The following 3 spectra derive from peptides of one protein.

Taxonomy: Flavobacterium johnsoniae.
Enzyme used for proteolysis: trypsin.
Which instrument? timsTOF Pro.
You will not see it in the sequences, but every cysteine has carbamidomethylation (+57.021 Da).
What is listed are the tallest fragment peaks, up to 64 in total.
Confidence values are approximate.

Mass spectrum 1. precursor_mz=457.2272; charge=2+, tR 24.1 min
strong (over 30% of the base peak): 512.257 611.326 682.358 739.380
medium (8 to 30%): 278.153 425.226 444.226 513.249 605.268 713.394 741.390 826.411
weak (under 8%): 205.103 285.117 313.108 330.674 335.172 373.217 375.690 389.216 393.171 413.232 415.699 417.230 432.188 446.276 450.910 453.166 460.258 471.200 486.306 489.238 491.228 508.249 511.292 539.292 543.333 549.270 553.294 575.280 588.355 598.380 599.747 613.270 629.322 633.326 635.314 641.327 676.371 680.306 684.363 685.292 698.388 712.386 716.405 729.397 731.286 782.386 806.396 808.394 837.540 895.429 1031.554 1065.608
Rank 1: SSGAVSFMK
Reliability: high, 99%
Fragment assignments: 739.380 is y7, 611.326 is y5, 512.257 is y4, 682.358 is y6, 826.411 is y8, 278.153 is y2, 425.226 is y3, 489.238 is b6, 808.394 is y8-H2O, 285.117 is b4-H2O

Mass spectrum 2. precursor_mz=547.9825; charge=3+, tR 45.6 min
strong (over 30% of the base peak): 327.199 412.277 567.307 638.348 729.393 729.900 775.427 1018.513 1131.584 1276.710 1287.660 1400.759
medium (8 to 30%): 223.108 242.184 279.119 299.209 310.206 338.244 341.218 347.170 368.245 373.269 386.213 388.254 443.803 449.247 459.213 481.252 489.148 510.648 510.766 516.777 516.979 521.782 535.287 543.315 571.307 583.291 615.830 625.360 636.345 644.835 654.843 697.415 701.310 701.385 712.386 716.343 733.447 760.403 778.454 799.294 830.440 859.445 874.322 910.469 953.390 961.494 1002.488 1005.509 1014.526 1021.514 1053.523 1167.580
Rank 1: ALGLGVLGWHSYLQK
Reliability: fairly high, 90%
Fragment assignments: 1131.584 is y9, 1287.660 is y11, 638.348 is y5, 1400.759 is y12, 1018.513 is y8, 729.393 is y13 2+, 327.199 is internal GLGV, 481.252 is y7 2+, 615.830 is y10 2+, 961.494 is y7, 388.254 is y3, 341.218 is internal LGLG

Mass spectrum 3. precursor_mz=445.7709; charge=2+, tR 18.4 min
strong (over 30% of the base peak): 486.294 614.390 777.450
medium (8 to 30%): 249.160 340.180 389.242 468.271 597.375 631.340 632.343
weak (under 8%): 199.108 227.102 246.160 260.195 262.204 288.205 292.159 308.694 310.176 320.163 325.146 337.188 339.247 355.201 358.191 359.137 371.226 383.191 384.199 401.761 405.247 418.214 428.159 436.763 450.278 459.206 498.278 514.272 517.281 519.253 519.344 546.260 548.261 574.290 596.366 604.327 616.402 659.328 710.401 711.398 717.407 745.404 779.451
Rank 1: LYKPELK
Reliability: high, 99%
Fragment assignments: 486.294 is y4, 777.450 is y6, 614.390 is y5, 249.160 is a2, 389.242 is y3, 631.340 is b5, 227.102 is internal PE, 371.226 is y3-H2O, 260.195 is y2, 199.108 is internal PE-CO, 596.366 is y5-H2O, 405.247 is b3, 436.763 is precursor-H2O 2+

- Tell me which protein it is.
  Ribonucleoside-diphosphate reductase, alpha chain (BKM63_19655, A0A1J7BNB6).

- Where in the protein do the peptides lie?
  LYKPELK (58-64), SSGAVSFMK (145-153), ALGLGVLGWHSYLQK (336-350).

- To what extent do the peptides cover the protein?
  31 of 565 residues covered (5%).